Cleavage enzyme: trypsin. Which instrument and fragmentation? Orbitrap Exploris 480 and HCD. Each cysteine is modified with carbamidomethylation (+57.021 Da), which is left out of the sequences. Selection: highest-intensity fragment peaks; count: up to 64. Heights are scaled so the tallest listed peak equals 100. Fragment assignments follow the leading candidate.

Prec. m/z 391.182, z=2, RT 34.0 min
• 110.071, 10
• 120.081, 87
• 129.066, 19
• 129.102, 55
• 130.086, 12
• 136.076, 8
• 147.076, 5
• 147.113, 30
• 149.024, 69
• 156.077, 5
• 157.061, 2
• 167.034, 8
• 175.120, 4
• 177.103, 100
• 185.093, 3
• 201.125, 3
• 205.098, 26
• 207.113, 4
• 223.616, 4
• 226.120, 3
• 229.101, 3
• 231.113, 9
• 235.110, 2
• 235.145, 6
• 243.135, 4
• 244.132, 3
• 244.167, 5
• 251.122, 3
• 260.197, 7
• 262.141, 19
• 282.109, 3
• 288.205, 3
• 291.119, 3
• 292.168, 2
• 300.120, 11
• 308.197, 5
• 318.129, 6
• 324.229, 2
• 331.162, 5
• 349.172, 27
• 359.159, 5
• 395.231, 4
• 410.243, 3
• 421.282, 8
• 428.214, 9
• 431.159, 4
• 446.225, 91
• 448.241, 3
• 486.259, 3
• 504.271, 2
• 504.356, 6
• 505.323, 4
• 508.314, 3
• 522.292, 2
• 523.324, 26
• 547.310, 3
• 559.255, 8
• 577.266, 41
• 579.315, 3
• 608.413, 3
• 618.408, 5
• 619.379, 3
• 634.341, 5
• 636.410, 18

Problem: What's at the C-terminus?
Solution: Lysine, symbol K.

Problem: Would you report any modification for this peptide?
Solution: Nope.

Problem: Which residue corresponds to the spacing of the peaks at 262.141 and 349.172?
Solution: Peak-to-peak difference 87.031; matches serine (S), residue mass 87.032.

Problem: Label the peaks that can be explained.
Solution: 120.081 = imm F, 129.102 = y1-H2O, 130.086 = y1-NH3, 147.113 = y1, 177.103 = a2, 185.093 = PS internal, 205.098 = b2, 223.616 = y4^2, 229.101 = MP internal, 244.132 = y2-H2O, 262.141 = y2, 282.109 = PSD-H2O internal, 300.120 = PSD internal, 318.129 = b3-H2O, 331.162 = y3-H2O, 349.172 = y3, 428.214 = y4-H2O, 431.159 = MPSD internal, 446.225 = y4, 559.255 = y5-H2O, 577.266 = y5

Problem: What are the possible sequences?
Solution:
#1 GFMPSDK (near certain, 99%)

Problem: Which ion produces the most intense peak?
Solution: m/z 177.103 is a2: the first 2 residues (GF), charge 1+, minus CO.